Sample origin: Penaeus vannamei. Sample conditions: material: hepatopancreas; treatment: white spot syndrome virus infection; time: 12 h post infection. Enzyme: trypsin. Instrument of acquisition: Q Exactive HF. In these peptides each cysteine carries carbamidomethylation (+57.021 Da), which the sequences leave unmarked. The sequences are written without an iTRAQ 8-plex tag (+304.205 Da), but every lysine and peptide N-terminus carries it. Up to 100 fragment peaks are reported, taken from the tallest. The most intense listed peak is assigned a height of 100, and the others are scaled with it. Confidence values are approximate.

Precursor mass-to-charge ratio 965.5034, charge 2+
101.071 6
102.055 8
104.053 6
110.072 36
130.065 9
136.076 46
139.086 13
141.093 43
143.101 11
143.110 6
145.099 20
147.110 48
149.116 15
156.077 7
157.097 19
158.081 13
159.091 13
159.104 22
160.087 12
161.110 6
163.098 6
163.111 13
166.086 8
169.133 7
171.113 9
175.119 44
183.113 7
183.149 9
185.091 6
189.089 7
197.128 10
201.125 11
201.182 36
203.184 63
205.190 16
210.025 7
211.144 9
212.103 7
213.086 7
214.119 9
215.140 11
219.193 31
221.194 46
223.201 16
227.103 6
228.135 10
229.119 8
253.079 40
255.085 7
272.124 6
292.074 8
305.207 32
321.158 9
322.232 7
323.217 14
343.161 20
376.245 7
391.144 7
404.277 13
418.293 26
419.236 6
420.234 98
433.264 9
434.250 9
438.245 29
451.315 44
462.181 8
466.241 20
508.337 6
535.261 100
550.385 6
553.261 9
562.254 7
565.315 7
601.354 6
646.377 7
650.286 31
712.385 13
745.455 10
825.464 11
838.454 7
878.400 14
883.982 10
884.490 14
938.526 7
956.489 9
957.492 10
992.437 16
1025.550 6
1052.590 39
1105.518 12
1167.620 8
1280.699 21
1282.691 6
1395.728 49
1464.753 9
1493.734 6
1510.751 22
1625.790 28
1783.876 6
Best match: DN[+0.9840]DIDNILFVGAYR, probability 0.99
Modifications: deamidation on N2; Elemental formula: C79[13C]7H132N21[15N]O28; Share of listed intensity explained: 36%; Cleavages seen: 11 of 13; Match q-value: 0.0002; Protein match: Putative serine proteinase inhibitor (C7M84_019181, A0A3R7SIW3); Position in protein: 404-417; Species: Penaeus vannamei; Observed mass: 1928.992 Da; Order not shown by the fragments: G11-Y13
Peak labels: 136.08 Imm-Y | 175.12 y1 | 228.14 int VGA | 321.16 y2-NH3 | 343.16 int IDN | 420.23 b1 | 466.24 y4 | 535.26 b2 | 565.32 y5 | 650.29 b3 | 712.39 y6 | 825.46 y7 | 878.40 b5 | 956.49 precursor-H2O 2+ | 992.44 b6 | 1052.59 y9 | 1105.52 b7 | 1167.62 y10 | 1280.70 y11 | 1395.73 y12 | 1464.75 b10 | 1493.73 y13-NH3 | 1510.75 y13